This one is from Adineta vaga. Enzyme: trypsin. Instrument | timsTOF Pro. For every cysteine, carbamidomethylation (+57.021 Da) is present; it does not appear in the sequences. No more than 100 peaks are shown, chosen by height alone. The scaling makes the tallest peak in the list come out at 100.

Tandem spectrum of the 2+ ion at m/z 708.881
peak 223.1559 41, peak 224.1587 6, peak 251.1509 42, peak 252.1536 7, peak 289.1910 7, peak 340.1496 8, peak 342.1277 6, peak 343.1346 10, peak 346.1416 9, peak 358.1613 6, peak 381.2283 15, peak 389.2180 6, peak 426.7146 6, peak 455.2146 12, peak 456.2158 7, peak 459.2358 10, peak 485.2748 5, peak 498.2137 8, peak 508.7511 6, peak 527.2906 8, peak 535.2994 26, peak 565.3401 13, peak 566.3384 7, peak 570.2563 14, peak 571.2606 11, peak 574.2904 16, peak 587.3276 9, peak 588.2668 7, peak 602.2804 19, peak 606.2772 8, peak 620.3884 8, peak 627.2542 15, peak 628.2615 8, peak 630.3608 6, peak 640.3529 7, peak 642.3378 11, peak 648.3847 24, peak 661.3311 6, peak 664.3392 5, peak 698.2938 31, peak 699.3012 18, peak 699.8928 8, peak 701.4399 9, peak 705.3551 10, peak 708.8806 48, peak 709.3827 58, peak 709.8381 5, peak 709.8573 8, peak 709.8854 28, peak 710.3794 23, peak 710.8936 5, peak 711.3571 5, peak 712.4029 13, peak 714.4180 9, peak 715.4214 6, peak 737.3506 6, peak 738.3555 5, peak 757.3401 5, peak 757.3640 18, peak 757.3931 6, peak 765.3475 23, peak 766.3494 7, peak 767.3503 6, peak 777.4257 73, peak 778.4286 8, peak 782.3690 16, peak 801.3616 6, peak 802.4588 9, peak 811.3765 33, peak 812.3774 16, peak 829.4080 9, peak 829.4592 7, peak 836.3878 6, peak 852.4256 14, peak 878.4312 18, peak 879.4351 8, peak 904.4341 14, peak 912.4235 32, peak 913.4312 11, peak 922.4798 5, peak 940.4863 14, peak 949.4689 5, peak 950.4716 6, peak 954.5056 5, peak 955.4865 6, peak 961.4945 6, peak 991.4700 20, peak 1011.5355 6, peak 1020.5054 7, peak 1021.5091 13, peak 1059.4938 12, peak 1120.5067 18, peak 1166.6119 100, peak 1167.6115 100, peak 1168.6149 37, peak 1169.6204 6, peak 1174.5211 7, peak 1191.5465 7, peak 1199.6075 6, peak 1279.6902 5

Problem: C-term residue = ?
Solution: Lysine, symbol K.

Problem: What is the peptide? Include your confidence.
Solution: HIPDELFYLAAK - very high, 99%

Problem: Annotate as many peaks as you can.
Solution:
a2	223.1559
a2 iso1	224.1587
b2	251.1509
b2 iso1	252.1536
y3	289.1910
int DEL-H2O	340.1496
int PDE	342.1277
int DEL	358.1613
b7²⁺	426.7146
int IPDE	455.2146
int IPDE iso1	456.2158
y5	565.3401
y5 iso1	566.3384
int PDELF	602.2804
y11²⁺	640.3529
b6	705.3551
p²⁺	708.8806
p²⁺ iso1	709.3827
p²⁺ iso2	709.8854
y6	712.4029
int PDELFY	765.3475
int PDELFY iso1	766.3494
int PDELFY iso2	767.3503
b7	852.4256
y10	1166.6119
y10 iso1	1167.6115
y10 iso2	1168.6149
y10 iso3	1169.6204
b10	1199.6075
y11	1279.6902

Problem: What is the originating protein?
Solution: Malic enzyme (XAT740_LOCUS18627, A0A814PGU1, Adineta ricciae), residues 504 to 515 (other genes whose proteins hold it: 8).

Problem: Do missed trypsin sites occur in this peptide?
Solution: It has none.

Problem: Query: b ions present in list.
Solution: b2, b6, b7 and b10.

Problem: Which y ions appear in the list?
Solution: y3, y5, y6, y10 and y11.